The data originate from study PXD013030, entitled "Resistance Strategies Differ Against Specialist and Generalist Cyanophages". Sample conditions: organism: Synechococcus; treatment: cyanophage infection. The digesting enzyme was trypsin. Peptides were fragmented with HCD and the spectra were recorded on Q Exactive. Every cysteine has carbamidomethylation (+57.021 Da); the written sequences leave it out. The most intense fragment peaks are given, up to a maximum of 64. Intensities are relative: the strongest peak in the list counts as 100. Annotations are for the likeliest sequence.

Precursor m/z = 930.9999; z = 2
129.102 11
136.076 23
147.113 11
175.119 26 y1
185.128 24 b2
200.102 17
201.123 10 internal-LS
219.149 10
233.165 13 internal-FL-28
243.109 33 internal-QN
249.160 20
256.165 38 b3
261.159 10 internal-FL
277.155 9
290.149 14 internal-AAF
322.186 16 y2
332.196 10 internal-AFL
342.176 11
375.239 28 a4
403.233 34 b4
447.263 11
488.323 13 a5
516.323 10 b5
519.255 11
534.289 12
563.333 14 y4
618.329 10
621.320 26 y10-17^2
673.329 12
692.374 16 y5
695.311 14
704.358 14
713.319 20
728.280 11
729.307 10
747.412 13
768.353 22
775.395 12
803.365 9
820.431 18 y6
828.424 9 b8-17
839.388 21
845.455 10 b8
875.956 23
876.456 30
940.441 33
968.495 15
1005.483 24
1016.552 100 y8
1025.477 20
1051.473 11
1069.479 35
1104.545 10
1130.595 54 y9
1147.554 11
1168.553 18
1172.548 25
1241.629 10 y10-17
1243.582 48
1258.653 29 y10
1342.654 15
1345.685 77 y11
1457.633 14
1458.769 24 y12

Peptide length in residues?
The peptide is 16 residues long.

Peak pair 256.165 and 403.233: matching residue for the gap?
With a residue mass of 147.068, phenylalanine (F) matches the gap of 147.068.

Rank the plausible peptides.
LAAFLSQNPVQEQLFR - 99%
Another precursor seems to contribute: YINQVAFSSAEDFLEK, 2+, precursor 930.96. Ions: y1 147.113, b2 277.155, b4 519.255, b5 618.329, y9 1025.477, y10 1172.548, y11 1243.582, y12 1342.654